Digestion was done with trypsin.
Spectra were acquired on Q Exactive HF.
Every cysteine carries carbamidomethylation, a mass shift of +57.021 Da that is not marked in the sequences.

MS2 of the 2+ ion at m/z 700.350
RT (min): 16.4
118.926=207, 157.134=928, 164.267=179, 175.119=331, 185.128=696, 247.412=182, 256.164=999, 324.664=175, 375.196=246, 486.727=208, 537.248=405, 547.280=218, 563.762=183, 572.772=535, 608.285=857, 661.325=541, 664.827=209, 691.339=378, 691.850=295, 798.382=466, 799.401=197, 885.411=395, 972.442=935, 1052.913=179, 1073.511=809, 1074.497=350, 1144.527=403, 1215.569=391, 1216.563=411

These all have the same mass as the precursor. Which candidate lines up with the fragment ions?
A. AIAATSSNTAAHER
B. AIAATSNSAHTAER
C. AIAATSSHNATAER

Best fit: C
Match counts for b and y ions: 14 for A, 14 for B and 16 for C.

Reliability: very high, 99%
Peak identities: 175.119 is y1, 375.196 is y3, 547.280 is y5, 661.325 is y6, 798.382 is y7, 885.411 is y8, 972.442 is y9, 486.727 is y9²⁺, 537.248 is y10²⁺, 1144.527 is y11, 572.772 is y11²⁺, 1215.569 is y12, 608.285 is y12²⁺, 664.827 is y13²⁺, 185.128 is b2, 256.164 is b3, 563.762 is y11-H2O²⁺, 157.134 is a2, 691.339 is parent-H2O²⁺, 1216.563 is y12+i